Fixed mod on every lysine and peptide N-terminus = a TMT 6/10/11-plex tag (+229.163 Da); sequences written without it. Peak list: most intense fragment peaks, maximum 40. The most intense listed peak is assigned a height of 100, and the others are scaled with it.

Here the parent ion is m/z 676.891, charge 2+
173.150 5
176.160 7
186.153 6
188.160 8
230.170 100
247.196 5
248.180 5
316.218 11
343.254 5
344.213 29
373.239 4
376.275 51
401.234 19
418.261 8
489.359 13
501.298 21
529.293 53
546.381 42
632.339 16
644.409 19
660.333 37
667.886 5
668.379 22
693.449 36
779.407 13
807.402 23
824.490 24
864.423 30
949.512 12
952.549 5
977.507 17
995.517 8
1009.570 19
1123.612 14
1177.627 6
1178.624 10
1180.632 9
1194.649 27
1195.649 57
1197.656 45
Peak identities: 376.28: y1+ | 489.36: y2+ | 546.38: y3+ | 693.45: y4+ | 824.49: y5+ | 952.55: y6+ | 1009.57: y7+ | 344.21: b1+ | 401.23: b2+ | 529.29: b3+ | 660.33: b4+ | 807.40: b5+ | 864.42: b6+ | 977.51: b7+ | 316.22: a1+ | 373.24: a2+ | 501.30: a3+ | 632.34: a4+ | 779.41: a5+ | 949.51: a7+ | 667.89: precursor-H2O++ | 668.38: precursor-NH3++ | 230.17: intact tag
Suggested sequence: NGQMFGLK
How sure: 0.99
PTMs: only the fixed ones; Molecular formula: C55[13C]8H103N13[15N]2O15S; Theoretical neutral mass: 1351.7688 Da; Matched intensity: 71%; Cleavages seen: 7 of 7; Source protein: Papilin (Ppn, Q868Z9); Measured neutral mass: 1351.767 Da

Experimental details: The sample originates from Drosophila melanogaster. Recorded for this sample: run type: fraction series; strain: w1118; material: thorax (skeletal muscle), male; mixed conditions: age 1 week and 8 weeks; fraction: 8. Enzyme used for proteolysis: trypsin. Which instrument and fragmentation? Orbitrap Fusion and HCD.